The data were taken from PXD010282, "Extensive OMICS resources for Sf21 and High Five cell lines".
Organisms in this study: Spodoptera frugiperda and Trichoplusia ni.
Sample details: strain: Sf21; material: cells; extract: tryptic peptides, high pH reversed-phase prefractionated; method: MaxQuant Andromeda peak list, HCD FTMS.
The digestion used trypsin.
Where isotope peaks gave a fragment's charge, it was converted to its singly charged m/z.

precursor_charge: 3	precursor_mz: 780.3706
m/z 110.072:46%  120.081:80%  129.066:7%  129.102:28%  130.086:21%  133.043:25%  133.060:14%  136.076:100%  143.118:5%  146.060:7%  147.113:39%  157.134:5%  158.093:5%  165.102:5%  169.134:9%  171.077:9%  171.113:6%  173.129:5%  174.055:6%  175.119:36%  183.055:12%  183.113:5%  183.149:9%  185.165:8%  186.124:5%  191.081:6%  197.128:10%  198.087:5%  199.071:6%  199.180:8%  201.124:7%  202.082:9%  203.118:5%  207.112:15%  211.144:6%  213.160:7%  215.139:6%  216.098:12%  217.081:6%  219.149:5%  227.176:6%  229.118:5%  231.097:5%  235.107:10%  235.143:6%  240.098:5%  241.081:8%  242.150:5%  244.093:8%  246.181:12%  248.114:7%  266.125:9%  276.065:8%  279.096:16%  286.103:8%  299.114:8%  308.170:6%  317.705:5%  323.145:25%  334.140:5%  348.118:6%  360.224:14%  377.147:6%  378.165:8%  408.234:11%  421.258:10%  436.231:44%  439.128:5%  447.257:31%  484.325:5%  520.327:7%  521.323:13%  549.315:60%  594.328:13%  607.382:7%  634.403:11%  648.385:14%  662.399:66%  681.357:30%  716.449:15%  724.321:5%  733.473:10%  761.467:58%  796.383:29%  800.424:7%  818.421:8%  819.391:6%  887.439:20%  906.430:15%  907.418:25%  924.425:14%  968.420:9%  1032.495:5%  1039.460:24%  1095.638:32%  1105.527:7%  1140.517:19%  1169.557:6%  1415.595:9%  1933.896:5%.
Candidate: GAHGIIIVYDC[Carbamidomethyl]TDQDSFSNVK (near certain)
Modified residues: carbamidomethylation on C11
Chemical formula: C101H155N27O35S
Theoretical neutral mass: 2338.0900 Da
Error: +0.0 ppm
Intensity explained: 70%
Bonds covered: 16 of 20
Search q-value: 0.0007
From protein: Ras-related protein ORAB-1 (LOC118275389, A0A9R0EPK8)
Protein's organism: Spodoptera frugiperda
Order taken from the database: G1-A2, Y9-C11, D13-Q14
What each peak is:
y1+ 147.113
y2+ 246.181
y3+ 360.224
y4+ 447.257
y5+ 594.328
y6+ 681.357
y7+ 796.383
y9+ 1039.460
y10+ 1140.517
b2+ 129.066
b3+ 266.125
b4+ 323.145
b5+ 436.231
b6+ 549.315
b7+ 662.399
b8+ 761.467
y1-H2O+ 129.102
y1-NH3+ 130.086
y8-H2O+ 906.430
y8-NH3+ 907.418
b3-H2O+ 248.114
a5+ 408.234
a6+ 521.323
a7+ 634.403
a8+ 733.473
internal GI-CO 143.118
internal GI 171.113
internal IV-CO 185.165
internal TD-H2O 199.071
internal II-CO 199.180
internal SN 202.082
internal SF-CO 207.112
internal IV 213.160
internal DQ-CO 216.098
internal TD 217.081
internal II 227.176
internal SF 235.107
internal DQ 244.093
internal DC[Carbamidomethyl] 276.065
internal YD 279.096
internal HGI 308.170
internal VYD 378.165
internal HGII 421.258
internal YDC[Carbamidomethyl] 439.128
Imm-H 110.072
Imm-F 120.081
Imm-C(cam) 133.043
Imm-Y 136.076